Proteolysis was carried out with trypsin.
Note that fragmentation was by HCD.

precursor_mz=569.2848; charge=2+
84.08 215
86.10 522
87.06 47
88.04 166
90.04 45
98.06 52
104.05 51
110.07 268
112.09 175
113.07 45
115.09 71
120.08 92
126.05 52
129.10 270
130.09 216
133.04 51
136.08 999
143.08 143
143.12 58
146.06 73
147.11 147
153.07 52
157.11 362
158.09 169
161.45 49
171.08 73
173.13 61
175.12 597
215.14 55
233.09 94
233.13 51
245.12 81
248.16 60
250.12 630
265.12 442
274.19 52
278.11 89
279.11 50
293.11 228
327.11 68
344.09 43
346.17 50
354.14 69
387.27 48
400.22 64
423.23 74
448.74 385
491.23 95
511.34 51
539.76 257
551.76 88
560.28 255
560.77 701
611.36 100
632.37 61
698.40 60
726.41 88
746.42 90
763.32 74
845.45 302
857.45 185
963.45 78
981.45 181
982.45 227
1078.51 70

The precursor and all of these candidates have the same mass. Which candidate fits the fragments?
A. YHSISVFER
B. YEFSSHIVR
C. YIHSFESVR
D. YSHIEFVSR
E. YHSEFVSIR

B = YEFSSHIVR. b and y ions matched: 2 for A, 9 for B, 3 for C, 2 for D and 2 for E.

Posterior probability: 0.98
Interpreted peaks:
mz,ion
136.08,Imm-Y
560.77,parent-NH3++
175.12,y1
86.10,Imm-L/I
265.12,a2
157.11,y1-H2O
845.45,y7
110.07,Imm-H
560.28,parent-H2O++
293.11,b2
112.09,Imm-R-NH3
158.09,y1-NH3
611.36,y5
120.08,Imm-F
963.45,b8
423.23,y7++
698.40,y6
274.19,y2
387.27,y3